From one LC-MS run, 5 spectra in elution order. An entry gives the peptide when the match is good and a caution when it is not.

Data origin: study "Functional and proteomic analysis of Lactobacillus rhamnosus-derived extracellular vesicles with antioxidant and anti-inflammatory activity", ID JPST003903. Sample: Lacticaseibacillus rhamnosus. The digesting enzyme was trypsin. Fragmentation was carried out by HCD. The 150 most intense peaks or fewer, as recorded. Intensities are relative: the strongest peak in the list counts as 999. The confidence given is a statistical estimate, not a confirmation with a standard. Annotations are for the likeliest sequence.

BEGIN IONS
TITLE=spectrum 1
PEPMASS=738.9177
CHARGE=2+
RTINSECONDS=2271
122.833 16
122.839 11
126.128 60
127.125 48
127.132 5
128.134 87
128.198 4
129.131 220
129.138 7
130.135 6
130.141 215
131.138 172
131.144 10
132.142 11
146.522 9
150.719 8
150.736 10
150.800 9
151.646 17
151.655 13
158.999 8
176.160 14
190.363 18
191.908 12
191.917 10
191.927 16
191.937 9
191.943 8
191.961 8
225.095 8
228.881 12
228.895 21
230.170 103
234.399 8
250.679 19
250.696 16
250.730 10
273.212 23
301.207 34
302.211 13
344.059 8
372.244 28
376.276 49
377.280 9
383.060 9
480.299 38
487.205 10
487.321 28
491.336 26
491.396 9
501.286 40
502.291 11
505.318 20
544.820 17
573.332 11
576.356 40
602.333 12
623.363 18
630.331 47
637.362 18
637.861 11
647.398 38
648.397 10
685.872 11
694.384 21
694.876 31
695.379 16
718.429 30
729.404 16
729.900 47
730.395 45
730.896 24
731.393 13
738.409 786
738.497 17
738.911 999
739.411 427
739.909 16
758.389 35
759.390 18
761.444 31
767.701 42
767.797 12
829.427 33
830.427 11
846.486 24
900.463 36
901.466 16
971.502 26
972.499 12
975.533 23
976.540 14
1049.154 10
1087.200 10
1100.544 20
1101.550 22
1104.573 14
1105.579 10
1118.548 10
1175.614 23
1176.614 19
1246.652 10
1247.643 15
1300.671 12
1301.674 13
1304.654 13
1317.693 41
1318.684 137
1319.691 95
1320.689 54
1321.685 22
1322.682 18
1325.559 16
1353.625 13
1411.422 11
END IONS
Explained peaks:
m/z 126.128: reporter ion
m/z 127.125: reporter ion
m/z 127.132: reporter ion
m/z 128.134: reporter ion
m/z 129.131: reporter ion
m/z 129.138: reporter ion
m/z 130.135: reporter ion
m/z 130.141: reporter ion
m/z 131.138: reporter ion
m/z 131.144: reporter ion
m/z 132.142: reporter ion 13C
m/z 230.170: tag ion
m/z 273.212: a1
m/z 301.207: b1
m/z 302.211: b1 13C
m/z 372.244: b2
m/z 376.276: y1
m/z 377.280: y1 13C
m/z 501.286: b3
m/z 502.291: b3 13C
m/z 505.318: y2
m/z 576.356: y3
m/z 602.333: a4
m/z 630.331: b4
m/z 647.398: y4
m/z 648.397: y4 13C
m/z 718.429: y5
m/z 729.404: parent-18^2
m/z 729.900: parent-17^2
m/z 730.395: a5
m/z 731.393: a5 13C
m/z 738.409: parent^2
m/z 738.911: parent^2 13C
m/z 739.411: parent^2 13C2
m/z 739.909: parent^2 13C3
m/z 758.389: b5
m/z 759.390: b5 13C
m/z 829.427: b6
m/z 830.427: b6 13C
m/z 846.486: y6
m/z 900.463: b7
m/z 901.466: b7 13C
m/z 971.502: b8
m/z 972.499: b8 13C
m/z 975.533: y7
m/z 976.540: y7 13C
m/z 1100.544: b9
m/z 1101.550: b9 13C
m/z 1104.573: y8
m/z 1105.579: y8 13C
m/z 1175.614: y9
m/z 1176.614: y9 13C
Hits:
1. (+229.16)-AAEEQAAAEK(+229.16) via the M+1 peak, probability 0.90
Cleavages seen: 9 of 9

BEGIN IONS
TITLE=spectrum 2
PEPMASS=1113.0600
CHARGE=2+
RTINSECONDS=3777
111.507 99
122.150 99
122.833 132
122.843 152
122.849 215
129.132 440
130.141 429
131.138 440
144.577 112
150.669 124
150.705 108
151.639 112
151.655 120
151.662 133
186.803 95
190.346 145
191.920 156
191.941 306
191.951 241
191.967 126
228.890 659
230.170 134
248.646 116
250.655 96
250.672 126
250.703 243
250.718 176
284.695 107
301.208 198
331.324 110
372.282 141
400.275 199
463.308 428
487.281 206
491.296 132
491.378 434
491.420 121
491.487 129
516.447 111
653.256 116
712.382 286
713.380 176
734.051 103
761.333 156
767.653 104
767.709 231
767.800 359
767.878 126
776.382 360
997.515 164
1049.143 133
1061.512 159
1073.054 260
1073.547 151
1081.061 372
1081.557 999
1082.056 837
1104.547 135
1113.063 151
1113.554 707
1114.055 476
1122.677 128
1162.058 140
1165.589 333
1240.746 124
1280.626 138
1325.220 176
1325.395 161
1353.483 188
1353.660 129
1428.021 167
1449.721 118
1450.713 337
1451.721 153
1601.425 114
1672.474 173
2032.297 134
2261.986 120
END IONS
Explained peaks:
m/z 129.132: reporter ion
m/z 130.141: reporter ion
m/z 131.138: reporter ion
m/z 230.170: tag ion
m/z 301.208: b1
m/z 372.282: a2
m/z 400.275: b2
m/z 463.308: y2
m/z 712.382: b5-64
m/z 713.380: b5-64 13C
m/z 776.382: b5
m/z 1081.061: parent-64^2
m/z 1104.547: parent-17^2
m/z 1113.063: parent^2
m/z 1165.589: y9
Hits:
1. (+229.16)-AVM(+15.99)NN(+0.98)GINATAENTDSK(+229.16), probability 0.35

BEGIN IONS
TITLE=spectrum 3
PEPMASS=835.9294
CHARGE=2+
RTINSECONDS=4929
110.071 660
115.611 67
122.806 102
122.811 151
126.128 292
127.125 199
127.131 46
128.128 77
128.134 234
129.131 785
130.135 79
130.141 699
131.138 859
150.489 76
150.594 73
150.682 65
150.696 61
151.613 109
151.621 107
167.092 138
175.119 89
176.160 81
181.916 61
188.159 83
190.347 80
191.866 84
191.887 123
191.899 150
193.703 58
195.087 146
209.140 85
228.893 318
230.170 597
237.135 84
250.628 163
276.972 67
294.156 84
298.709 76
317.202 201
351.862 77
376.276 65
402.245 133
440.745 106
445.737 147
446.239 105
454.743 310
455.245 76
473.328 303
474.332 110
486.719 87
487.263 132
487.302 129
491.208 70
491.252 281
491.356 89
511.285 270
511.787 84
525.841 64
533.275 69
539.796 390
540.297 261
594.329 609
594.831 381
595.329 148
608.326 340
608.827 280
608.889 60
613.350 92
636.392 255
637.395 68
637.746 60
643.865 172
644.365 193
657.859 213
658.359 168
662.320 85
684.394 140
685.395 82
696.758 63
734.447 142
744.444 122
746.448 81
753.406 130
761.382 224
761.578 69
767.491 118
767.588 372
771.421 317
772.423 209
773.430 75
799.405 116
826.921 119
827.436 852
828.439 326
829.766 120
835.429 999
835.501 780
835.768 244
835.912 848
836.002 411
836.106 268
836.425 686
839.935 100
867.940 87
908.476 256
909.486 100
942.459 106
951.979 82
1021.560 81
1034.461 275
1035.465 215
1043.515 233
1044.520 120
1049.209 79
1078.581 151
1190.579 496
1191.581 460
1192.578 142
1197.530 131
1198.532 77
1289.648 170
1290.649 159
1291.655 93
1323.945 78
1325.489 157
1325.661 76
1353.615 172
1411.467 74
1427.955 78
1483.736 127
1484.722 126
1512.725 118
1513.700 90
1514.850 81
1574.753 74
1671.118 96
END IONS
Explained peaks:
m/z 126.128: reporter ion
m/z 127.125: reporter ion
m/z 127.131: reporter ion
m/z 128.128: reporter ion
m/z 128.134: reporter ion
m/z 129.131: reporter ion
m/z 130.135: reporter ion
m/z 130.141: reporter ion
m/z 131.138: reporter ion
m/z 230.170: tag ion
m/z 317.202: b1
m/z 376.276: y1
m/z 473.328: y2
m/z 474.332: y2 13C
m/z 533.275: b3
m/z 636.392: y3
m/z 637.395: y3 13C
m/z 662.320: b4
m/z 826.921: parent-17^2
m/z 835.429: parent^2
m/z 1034.461: b7
m/z 1035.465: b7 13C
m/z 1197.530: b8
m/z 1198.532: b8 13C
Hits:
1. (+229.16)-SSEEWADYPK(+229.16) via the M+1 peak, probability 0.70

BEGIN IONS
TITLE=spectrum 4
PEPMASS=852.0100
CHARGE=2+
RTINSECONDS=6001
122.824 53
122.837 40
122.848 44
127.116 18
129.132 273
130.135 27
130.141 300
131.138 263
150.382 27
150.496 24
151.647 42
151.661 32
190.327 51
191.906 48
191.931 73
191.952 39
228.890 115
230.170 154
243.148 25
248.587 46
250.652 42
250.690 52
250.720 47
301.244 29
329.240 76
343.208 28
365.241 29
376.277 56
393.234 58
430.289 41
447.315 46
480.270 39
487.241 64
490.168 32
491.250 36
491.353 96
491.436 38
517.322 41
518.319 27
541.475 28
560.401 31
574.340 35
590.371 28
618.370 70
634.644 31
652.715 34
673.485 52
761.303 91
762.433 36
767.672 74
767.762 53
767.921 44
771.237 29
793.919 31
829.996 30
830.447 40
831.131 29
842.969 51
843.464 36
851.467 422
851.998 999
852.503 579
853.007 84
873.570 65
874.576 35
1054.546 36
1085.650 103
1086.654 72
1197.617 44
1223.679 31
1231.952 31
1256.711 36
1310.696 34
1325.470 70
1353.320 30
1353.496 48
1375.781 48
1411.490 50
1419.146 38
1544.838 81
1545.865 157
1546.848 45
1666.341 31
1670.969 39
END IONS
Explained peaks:
m/z 129.132: reporter ion
m/z 130.135: reporter ion
m/z 130.141: reporter ion
m/z 131.138: reporter ion
m/z 230.170: tag ion
m/z 301.244: a1
m/z 329.240: b1
m/z 376.277: y1
m/z 430.289: b2
m/z 447.315: y2
m/z 517.322: b3
m/z 560.401: y3
m/z 590.371: a4
m/z 618.370: b4
m/z 673.485: y4
m/z 830.447: b6
m/z 873.570: y6
m/z 874.576: y6 13C
m/z 1085.650: y8
m/z 1086.654: y8 13C
m/z 1256.711: b10
Hits:
1. (+229.16)-VTSTPDAELIAK(+229.16), probability 0.99
Cleavages seen: 9 of 11

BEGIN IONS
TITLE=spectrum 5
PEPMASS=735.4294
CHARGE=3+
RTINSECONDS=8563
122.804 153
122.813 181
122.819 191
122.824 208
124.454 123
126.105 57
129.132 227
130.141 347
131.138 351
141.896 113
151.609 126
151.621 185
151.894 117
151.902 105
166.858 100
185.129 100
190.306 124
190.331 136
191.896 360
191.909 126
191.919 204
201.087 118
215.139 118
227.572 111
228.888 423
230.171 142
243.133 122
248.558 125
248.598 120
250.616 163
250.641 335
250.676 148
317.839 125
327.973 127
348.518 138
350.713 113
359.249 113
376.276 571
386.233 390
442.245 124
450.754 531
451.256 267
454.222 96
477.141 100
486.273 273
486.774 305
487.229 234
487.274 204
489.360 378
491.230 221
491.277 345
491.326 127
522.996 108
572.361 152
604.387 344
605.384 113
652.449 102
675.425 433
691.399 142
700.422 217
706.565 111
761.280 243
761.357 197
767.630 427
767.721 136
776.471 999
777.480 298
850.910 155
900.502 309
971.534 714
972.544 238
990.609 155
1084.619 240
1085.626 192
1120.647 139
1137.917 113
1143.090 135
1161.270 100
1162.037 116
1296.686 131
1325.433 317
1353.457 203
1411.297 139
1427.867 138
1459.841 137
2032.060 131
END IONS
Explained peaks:
m/z 129.132: reporter ion
m/z 130.141: reporter ion
m/z 131.138: reporter ion
m/z 230.171: tag ion
m/z 359.249: y1-17
m/z 376.276: y1
m/z 489.360: y2
m/z 572.361: b3
m/z 604.387: y3
m/z 675.425: y4
m/z 700.422: b4
m/z 776.471: y5
m/z 777.480: y5 13C
m/z 900.502: b6
m/z 971.534: b7
m/z 972.544: b7 13C
m/z 990.609: y7
m/z 1084.619: b8
m/z 1085.626: b8 13C
Hits:
1. (+229.16)-TIQQAEALETITADLK(+229.16) via the M+1 peak, probability 0.99
Cleavages seen: 11 of 15; From protein: Adenylate kinase (adk, A0A0D6U9Y2)